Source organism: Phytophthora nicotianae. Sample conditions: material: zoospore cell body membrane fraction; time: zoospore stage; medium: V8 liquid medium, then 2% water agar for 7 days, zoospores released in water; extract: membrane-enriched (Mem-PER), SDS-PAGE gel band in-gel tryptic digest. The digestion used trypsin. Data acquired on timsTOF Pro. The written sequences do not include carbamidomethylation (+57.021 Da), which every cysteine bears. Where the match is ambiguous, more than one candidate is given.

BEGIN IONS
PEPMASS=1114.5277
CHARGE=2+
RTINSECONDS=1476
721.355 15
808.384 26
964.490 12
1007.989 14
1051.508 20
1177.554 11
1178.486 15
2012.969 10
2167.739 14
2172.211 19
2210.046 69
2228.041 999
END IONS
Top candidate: TNSNTGNLEFVSGVSTGTGNSGK (confidence 0.60)
Peaks accounted for:
mz,ion
721.355,y8
808.384,y9
1051.508,y12
1177.554,b11
2012.969,y21